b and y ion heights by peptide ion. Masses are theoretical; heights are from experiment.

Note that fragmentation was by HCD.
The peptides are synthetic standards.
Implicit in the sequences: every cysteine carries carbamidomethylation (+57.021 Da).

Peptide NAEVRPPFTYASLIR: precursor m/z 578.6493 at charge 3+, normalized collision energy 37
175.119 423 y1
186.087 383 b2
201.147 5 y3(2+)
285.653 7 b5(2+)
288.203 96 y2
315.130 159 b3
334.180 37 b6(2+)
361.713 14 y6(2+)
382.706 13 b7(2+)
401.287 107 y3
414.198 6 b4
488.319 628 y4
534.298 44 y9(2+)
559.356 821 y5
570.299 70 b5
582.824 316 y10(2+)
660.875 279 y11(2+)
667.330 6 b12(2+)
667.352 6 b6
710.409 961 y12(2+)
722.420 481 y6
774.930 999 y13(2+)
780.414 22 b14(2+)
810.449 339 y14(2+)
823.467 325 y7
911.473 37 b8
970.536 81 y8
1012.521 45 b9
1067.588 80 y9
1164.641 407 y10

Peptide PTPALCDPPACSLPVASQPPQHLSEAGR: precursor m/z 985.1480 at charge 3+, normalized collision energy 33
175.119 91 y1
199.108 101 b2
232.140 29 y2
303.178 70 y3
367.198 98 b4
385.201 28 y7(2+)
449.230 27 y8(2+)
480.282 89 b5
497.757 91 y9(2+)
519.252 119 y5
546.283 659 y10(2+)
632.336 69 y6
640.312 61 b6
755.339 224 b7
769.395 129 y7
787.408 121 y15(2+)
852.392 49 b8
897.454 48 y8
994.506 217 y9
1020.482 46 b10
1091.559 999 y10
1100.052 508 y21(2+)
1219.618 69 y11
1267.545 45 b12
1306.650 194 y12
1377.687 137 y13
1380.629 117 b13
1573.808 270 y15

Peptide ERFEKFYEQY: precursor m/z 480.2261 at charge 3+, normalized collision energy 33
182.081 999 y1
286.151 94 b2
345.682 50 b5(2+)
419.216 121 b6(2+)
433.219 77 b3
500.748 380 b7(2+)
562.262 469 b4
565.269 256 b8(2+)
629.299 76 b9(2+)
690.357 396 b5
837.425 163 b6
1000.489 36 b7

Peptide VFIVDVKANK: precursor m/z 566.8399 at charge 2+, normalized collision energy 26
147.113 48 y1
247.144 999 b2
261.156 65 y2
332.193 65 y3
337.695 9 y6(2+)
360.228 344 b3
387.229 60 y7(2+)
443.771 561 y8(2+)
459.297 46 b4
460.288 80 y4
517.306 465 y9(2+)
559.356 165 y5
574.324 58 b5
673.392 23 b6
674.383 522 y6
773.452 942 y7
872.524 26 b8
886.536 987 y8
986.567 31 b9
1033.604 108 y9